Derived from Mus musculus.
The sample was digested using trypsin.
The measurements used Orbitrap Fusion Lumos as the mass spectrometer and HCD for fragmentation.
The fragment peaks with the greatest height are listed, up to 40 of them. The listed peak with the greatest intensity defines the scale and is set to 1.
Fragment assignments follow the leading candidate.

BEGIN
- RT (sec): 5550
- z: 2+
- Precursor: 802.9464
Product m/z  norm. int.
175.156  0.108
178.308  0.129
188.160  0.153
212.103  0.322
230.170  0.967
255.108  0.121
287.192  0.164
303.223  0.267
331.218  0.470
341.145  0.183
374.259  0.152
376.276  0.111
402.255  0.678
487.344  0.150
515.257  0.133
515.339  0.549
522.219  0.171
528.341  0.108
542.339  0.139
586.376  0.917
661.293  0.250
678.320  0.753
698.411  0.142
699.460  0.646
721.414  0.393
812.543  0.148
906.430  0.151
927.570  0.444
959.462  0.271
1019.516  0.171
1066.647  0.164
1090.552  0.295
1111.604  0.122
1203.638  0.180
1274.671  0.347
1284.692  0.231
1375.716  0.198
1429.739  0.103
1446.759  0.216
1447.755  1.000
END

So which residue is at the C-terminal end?
Residue: tyrosine (Y).

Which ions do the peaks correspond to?
212.10 = int PN; 230.17 = whole tag; 303.22 = a1; 331.22 = b1; 341.15 = int PNE; 374.26 = a2; 402.26 = b2; 487.34 = a3; 515.34 = b3; 522.22 = y4; 542.34 = b8(2+); 586.38 = b4; 661.29 = y5-NH3; 678.32 = y5; 699.46 = b5; 812.54 = b6; 906.43 = y7; 927.57 = b7; 1019.52 = y8; 1066.65 = b8-NH3; 1090.55 = y9; 1203.64 = y10; 1274.67 = y11

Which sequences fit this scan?
[TMT6plex]-TALALLDRPNEY (confidence 99%)

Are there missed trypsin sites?
It has none.

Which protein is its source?
Annexin A13 (Anxa13, Q99JG3), residues 80 to 91.

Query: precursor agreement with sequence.
The m/z calculates to 802.9459, so the error is +0.6 ppm.